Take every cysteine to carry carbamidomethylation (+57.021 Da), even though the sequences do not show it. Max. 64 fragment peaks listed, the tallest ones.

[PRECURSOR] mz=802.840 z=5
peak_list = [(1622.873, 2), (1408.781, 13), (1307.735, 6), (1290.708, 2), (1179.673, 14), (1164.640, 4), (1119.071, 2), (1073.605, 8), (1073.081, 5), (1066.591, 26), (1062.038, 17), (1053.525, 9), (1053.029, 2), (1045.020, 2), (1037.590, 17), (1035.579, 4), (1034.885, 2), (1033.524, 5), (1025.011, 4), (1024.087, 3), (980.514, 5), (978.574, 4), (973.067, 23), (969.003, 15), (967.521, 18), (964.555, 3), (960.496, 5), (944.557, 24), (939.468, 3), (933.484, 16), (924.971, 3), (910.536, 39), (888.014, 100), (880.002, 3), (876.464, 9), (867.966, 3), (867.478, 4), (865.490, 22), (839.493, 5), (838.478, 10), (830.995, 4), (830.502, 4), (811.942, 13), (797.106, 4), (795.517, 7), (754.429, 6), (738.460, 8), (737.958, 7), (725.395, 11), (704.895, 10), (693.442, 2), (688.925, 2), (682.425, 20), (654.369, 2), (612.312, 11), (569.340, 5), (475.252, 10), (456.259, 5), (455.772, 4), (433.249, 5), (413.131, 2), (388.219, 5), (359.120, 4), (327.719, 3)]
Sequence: LARDILIDPIRVVQGDIGEANEDVTQIVEILHSGPSK, 0.99
Modified residues: none | Cleavages seen: 25 of 36 | Protein: ATP-dependent RNA helicase DDX42 (DDX42, Q86XP3) | Protein's organism: Homo sapiens | Measured neutral mass: 4009.164 Da | Residues the ladder does not order: L1-D4, P9-V13, Q14-G15, G34-K37
Fragment annotation: 359.12 int. NED | 388.22 y4 | 455.77 b8^2+ | 456.26 b4 | 475.25 y5 | 569.34 b5 | 612.31 y6 | 654.37 y12^2+ | 682.43 b6 | 693.44 int. PIRVVQ | 704.90 y13^2+ | 725.40 y7 | 737.96 b13^2+ | 738.46 b13^2+ iso1 | 754.43 y14^2+ | 795.52 b7 | 811.94 y15^2+ | 830.50 b15^2+ | 838.48 y8 | 876.46 y16^2+ | 888.01 b16^2+ | 910.54 b8 | 924.97 y17-17^2+ | 933.48 y17^2+ | 944.56 b17^2+ | 960.50 y18-17^2+ | 964.56 b18-17^2+ | 967.52 y9 | 969.00 y18^2+ | 973.07 b18^2+ | 1025.01 y19-17^2+ | 1033.52 y19^2+ | 1037.59 b19^2+ | 1053.03 y20-18^2+ | 1053.53 y20-17^2+ | 1062.04 y20^2+ | 1066.59 y10 | 1179.67 y11 | 1290.71 y12-17 | 1307.74 y12 | 1408.78 y13 | 1622.87 y15

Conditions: Source species: Homo sapiens. Sample details: strain: U2OS; extract: His10-SUMO-2 conjugate purification (denaturing). Protein cleavage by trypsin. Fragment ions were generated by HCD.